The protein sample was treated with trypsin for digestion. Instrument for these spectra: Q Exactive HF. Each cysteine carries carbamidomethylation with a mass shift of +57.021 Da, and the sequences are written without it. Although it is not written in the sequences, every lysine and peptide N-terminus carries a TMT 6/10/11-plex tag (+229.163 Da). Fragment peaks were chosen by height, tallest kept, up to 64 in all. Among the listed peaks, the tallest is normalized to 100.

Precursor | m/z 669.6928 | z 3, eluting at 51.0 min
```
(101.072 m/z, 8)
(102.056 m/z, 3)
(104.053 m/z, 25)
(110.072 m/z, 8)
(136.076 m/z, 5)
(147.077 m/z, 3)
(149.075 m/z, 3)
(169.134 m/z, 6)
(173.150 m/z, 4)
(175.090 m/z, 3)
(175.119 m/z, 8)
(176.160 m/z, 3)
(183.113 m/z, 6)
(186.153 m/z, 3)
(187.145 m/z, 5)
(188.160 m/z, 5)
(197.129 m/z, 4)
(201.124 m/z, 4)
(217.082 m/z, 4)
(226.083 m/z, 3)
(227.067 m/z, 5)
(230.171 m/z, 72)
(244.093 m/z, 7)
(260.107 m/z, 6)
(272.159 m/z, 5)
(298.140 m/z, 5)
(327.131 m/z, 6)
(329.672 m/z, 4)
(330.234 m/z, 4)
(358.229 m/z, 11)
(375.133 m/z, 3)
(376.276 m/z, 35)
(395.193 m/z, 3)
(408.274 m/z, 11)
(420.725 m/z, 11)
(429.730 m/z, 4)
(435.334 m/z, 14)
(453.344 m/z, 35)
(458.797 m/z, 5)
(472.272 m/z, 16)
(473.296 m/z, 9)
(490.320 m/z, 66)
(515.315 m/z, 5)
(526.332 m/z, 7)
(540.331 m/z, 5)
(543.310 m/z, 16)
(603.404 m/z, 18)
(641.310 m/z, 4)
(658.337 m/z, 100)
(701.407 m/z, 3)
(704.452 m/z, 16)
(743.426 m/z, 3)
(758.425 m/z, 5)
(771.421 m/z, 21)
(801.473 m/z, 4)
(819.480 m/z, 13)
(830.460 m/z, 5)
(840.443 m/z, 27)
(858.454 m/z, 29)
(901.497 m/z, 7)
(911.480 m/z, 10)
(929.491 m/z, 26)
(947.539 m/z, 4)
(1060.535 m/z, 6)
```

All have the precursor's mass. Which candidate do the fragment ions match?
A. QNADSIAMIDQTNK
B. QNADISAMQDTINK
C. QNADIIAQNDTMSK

Which one? B, QNADISAMQDTINK. Tally of matched b and y ions: 10 for A, 14 for B and 6 for C.

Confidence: 0.99
Assigned peaks:
m/z 101.072: imm. Q
m/z 104.053: imm. M
m/z 183.113: internal IS-H2O
m/z 201.124: internal IS
m/z 217.082: internal DT
m/z 230.171: tag ion
m/z 244.093: internal QD
m/z 260.107: internal MQ
m/z 272.159: internal ISA
m/z 330.234: a1
m/z 358.229: b1
m/z 375.133: internal MQD
m/z 376.276: y1
m/z 472.272: b2
m/z 473.296: y2-NH3
m/z 490.320: y2
m/z 515.315: a3
m/z 543.310: b3
m/z 603.404: y3
m/z 641.310: b4-NH3
m/z 658.337: b4
m/z 704.452: y4
m/z 743.426: a5
m/z 771.421: b5
m/z 801.473: y5-H2O
m/z 819.480: y5
m/z 830.460: a6
m/z 840.443: b6-H2O
m/z 858.454: b6
m/z 901.497: a7
m/z 911.480: b7-H2O
m/z 929.491: b7
m/z 947.539: y6
m/z 1060.535: b8